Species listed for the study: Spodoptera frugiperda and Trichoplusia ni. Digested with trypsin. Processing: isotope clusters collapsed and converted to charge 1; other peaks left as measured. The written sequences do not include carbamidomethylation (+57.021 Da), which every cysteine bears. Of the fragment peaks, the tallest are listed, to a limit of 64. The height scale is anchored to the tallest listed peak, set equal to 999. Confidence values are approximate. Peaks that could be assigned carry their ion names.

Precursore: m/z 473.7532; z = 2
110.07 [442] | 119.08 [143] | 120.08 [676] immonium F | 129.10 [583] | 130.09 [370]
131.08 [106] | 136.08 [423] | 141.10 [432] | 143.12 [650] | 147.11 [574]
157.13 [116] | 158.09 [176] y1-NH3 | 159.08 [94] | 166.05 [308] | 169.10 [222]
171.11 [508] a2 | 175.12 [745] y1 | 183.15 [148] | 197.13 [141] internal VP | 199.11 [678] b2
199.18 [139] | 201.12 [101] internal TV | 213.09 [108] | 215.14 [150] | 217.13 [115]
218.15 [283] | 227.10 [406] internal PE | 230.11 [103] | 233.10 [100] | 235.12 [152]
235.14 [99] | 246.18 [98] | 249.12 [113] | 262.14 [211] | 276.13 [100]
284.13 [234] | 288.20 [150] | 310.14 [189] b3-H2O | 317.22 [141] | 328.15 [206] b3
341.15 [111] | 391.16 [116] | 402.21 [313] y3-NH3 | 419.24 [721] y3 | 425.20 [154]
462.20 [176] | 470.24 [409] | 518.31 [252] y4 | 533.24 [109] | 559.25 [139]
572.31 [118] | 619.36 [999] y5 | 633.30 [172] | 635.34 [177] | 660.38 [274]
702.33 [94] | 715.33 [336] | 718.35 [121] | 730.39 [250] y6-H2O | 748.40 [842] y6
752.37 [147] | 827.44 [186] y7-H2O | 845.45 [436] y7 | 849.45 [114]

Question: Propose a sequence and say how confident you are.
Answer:
#1 TPETVPFR, near certain

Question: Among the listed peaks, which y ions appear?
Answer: y1, y3, y4, y5, y6 and y7.

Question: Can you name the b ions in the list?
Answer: b2 and b3.